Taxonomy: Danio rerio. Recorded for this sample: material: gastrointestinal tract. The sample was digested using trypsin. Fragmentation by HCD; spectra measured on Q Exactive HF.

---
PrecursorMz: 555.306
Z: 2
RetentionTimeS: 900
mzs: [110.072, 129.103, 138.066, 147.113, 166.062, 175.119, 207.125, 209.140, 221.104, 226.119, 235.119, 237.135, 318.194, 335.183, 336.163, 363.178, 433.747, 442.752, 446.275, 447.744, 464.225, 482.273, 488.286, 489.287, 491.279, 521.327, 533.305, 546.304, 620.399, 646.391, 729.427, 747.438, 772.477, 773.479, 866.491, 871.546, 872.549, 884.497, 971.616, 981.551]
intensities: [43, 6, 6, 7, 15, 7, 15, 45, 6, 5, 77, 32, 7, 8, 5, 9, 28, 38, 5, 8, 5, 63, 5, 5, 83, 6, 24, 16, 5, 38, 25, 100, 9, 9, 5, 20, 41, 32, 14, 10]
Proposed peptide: GAPHTLSLASR - high
PTMs: none; Elemental formula: C47H80N16O15; Explained intensity: 72%; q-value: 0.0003; Specificity: one end was not made by the enzyme; Order not fixed by the main ion series: G1-A2, L8-S10
Peaks accounted for: [(747.438, "y7"), (491.279, "y9(2+)"), (235.119, "internal PH"), (482.273, "y9-18(2+)"), (110.072, "immonium H"), (646.391, "y6"), (442.752, "y8(2+)"), (884.497, "y8"), (433.747, "y8-18(2+)"), (729.427, "y7-18"), (533.305, "y5"), (546.304, "parent-18(2+)"), (207.125, "internal PH-28"), (981.551, "y9"), (363.178, "b4"), (335.183, "a4"), (175.119, "y1"), (464.225, "b5"), (866.491, "y8-18"), (226.119, "b3"), (446.275, "y4")]